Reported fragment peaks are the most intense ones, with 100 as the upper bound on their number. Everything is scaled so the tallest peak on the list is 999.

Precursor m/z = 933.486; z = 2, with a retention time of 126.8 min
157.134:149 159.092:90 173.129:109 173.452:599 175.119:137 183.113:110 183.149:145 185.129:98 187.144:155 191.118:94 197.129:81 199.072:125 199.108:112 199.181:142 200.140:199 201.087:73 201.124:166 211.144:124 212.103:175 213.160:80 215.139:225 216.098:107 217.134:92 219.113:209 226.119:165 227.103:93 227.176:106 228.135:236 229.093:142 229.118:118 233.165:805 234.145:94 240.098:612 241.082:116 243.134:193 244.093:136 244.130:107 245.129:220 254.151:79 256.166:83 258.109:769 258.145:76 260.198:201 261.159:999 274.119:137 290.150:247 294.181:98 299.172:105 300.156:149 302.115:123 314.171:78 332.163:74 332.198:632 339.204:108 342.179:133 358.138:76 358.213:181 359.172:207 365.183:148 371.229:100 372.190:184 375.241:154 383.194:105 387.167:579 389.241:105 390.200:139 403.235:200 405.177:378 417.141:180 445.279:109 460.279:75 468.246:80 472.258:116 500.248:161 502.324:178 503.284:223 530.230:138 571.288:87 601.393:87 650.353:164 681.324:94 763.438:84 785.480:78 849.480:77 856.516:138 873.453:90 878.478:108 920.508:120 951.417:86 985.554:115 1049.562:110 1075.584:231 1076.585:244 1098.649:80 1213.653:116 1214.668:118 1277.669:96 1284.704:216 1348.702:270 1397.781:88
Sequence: EQFIADLEAM[Oxidation]TVLELK
Estimated probability: 0.99
Molecular formula: C83H136N18O28S
Monoisotopic mass: 1864.9492 Da
Explained intensity: 28%
Bond coverage: 11 of 15
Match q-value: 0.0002
Order taken from the database: E1-Q2, D6-L7, M10-T11, L15-K16
Explained peaks: 258.109 (b2) | 240.098 (b2-H2O) | 387.167 (b3-H2O) | 405.177 (b3) | 1348.702 (y12) | 1284.704 (y12-CH4SO) | 260.198 (y2) | 502.324 (y4) | 500.248 (b4-H2O) | 300.156 (internal IAD) | 856.516 (y8-CH4SO) | 920.508 (y8) | 241.082 (b2-NH3) | 985.554 (y9-CH4SO) | 1049.562 (y9) | 389.241 (y3) | 371.229 (y3-H2O) | 1277.669 (y11) | 601.393 (y5) | 571.288 (b5-H2O) | 1098.649 (y10-CH4SO) | 785.480 (y7-CH4SO) | 314.171 (internal LEA) | 849.480 (y7)
Looks chimeric with: LFAAIENNLNLFLENK, 2+, precursor 932.01. Ions: 261.159 (b2) | 332.198 (b3) | 390.200 (y3) | 403.235 (b4) | 503.284 (y4) | 650.353 (y5) | 763.438 (y6) | 873.453 (b8) | 1213.653 (b11)

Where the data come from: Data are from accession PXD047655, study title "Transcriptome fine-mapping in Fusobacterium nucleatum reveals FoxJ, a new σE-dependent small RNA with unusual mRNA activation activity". Source species: Fusobacterium nucleatum subsp. nucleatum ATCC 23726. Recorded for this sample: strain: ATCC 23726; material: cells; genome: NZ_CP028109.1. The peptides come from proteins digested with trypsin. These are HCD spectra acquired on Orbitrap Fusion.